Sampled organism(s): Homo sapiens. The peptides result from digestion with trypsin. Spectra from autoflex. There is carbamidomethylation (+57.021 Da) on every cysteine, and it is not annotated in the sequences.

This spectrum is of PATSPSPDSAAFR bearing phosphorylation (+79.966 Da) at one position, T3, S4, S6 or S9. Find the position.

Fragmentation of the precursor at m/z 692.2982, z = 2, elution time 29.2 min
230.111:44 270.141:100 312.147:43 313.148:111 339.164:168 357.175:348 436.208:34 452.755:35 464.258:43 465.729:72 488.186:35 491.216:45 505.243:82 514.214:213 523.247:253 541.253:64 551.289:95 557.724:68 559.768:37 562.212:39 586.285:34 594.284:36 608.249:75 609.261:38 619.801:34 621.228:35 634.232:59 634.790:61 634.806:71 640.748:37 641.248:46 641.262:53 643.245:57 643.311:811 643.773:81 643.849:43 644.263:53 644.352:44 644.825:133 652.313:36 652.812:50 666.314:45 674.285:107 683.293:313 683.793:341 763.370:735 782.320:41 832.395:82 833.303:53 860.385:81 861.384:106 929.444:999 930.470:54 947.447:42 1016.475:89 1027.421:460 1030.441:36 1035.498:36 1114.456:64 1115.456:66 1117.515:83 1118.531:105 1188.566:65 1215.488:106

Site assignment: S6 (PATSPS[Phospho]PDSAAFR). Take b_4 at 357.175, y_9^2+ at 514.214 and y_9 at 1027.421: this evidence fits S6 and not S4. What is seen for b_4 at 357.175, y_9^2+ at 514.214 and y_9 at 1027.421 fits S6 and does not fit T3. With the modification on S6 there is a fit to y_5 at 551.289, y_7 at 763.370 and b_8 at 833.303; with it on S9 there is not.

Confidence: 0.99
Explained peaks:
y_4 464.258
y_5 551.289
y_6 666.314
y_7 763.370
y_9 1027.421
y_9^2+ 514.214
y_10 1114.456
y_10^2+ 557.724
y_11 1215.488
y_11^2+ 608.249
y_12^2+ 643.773
b_3 270.141
b_4 357.175
b_6 621.228
b_8 833.303
y_8-H3PO4 832.395
y_9-H3PO4 929.444
y_10-H3PO4 1016.475
y_11-H3PO4 1117.515
y_12-H3PO4 1188.566
b_4-H2O 339.164
b_5-H2O 436.208
b_6-H3PO4 523.247
p-H3PO4^2+ 643.311
p-H2O^2+ 683.293
p-NH3^2+ 683.793
internal SAA 230.111
y_10 13C 1115.456